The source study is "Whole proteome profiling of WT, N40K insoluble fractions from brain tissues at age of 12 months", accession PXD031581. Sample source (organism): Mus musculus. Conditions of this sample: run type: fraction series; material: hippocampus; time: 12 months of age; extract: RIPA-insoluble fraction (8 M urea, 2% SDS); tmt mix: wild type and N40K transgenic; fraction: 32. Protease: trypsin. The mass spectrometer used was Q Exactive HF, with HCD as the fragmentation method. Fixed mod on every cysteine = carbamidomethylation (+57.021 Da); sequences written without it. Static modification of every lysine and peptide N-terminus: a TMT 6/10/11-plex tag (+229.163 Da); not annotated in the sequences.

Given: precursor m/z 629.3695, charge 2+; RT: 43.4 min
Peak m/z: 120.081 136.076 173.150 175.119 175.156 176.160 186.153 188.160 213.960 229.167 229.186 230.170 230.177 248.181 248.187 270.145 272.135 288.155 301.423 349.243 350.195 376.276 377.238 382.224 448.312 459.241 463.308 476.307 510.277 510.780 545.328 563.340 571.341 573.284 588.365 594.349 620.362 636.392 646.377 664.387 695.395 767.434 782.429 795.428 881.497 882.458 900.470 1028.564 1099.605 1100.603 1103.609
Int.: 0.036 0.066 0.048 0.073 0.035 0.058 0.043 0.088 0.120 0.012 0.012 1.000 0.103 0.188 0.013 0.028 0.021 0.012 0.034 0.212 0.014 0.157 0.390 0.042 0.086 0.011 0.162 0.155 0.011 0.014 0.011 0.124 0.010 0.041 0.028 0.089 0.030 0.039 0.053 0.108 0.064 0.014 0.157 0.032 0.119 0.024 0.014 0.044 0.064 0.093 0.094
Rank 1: FVSTMSK
Assignment confidence: confident
Modifications: only the fixed ones
Elemental formula: C51[13C]8H98N10[15N]2O15S
Monoisotopic mass: 1256.7204 Da
Error: +3.2 ppm
Matched intensity: 69%
Cleavages seen: 6 of 6
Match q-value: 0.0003
Source protein: PRKCA-binding protein (Pick1, Q62083)
Species: Mus musculus
Order taken from the database: none
Ion assignments: 376.276 (y1 +K); 463.308 (y2 +S); 594.349 (y3 +M); 695.395 (y4 +T); 782.429 (y5 +S); 881.497 (y6 +V); 377.238 (b1 +F); 476.307 (b2 +V); 563.340 (b3 +S); 664.387 (b4 +T); 795.428 (b5 +M); 882.458 (b6 +S); 545.328 (b3-H2O); 646.377 (b4-H2O); 349.243 (a1); 448.312 (a2); 636.392 (a4); 767.434 (a5); 620.362 (precursor-H2O++); 270.145 (internal VST-H2O); 288.155 (internal VST); 120.081 (imm F); 230.170 (intact tag)